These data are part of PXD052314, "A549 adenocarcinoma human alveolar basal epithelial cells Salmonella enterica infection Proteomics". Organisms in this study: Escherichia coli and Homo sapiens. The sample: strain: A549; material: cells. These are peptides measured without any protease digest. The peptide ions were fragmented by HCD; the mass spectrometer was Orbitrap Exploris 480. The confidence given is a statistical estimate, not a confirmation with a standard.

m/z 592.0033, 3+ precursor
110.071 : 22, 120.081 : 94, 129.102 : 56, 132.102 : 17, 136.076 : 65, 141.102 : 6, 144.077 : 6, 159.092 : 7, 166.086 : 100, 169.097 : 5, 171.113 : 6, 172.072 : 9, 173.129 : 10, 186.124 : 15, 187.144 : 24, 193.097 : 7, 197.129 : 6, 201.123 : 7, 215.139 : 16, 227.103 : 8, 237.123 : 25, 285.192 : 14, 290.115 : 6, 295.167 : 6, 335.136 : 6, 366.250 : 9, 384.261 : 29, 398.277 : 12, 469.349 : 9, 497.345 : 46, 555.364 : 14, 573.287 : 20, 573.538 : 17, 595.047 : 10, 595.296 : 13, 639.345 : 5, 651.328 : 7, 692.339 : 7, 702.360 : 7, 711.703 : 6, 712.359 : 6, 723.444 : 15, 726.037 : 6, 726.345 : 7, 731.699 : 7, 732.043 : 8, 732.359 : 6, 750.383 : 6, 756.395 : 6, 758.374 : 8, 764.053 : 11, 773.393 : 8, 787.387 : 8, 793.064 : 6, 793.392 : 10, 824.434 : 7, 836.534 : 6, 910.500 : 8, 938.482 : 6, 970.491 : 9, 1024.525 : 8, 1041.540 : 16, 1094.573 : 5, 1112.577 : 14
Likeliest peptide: VGKVIPELNGKLTGMAF
Assignment confidence: 0.50
Lower-ranked matches: VGKVLPELNGKLTGMAF 0.50
I/L variants: identical fragment masses.
Precursor neutral mass: 1772.988 Da
Fragment matches, taking the likeliest candidate: 120.081 [immonium F]; 129.102 [a2]; 144.077 [NG-CO internal]; 166.086 [y1]; 172.072 [NG internal]; 186.124 [GK internal]; 187.144 [LT-CO internal]; 197.129 [LT-H2O internal]; 215.139 [LT internal]; 227.103 [PE internal]; 237.123 [y2]; 285.192 [b3]; 290.115 [TGM internal]; 366.250 [b4-H2O]; 384.261 [b4]; 398.277 [GKVI internal]; 469.349 [a5]; 497.345 [b5]; 639.345 [PELNGK internal]; 723.444 [b7]; 750.383 [y7-NH3]; 824.434 [y8]; 938.482 [y9]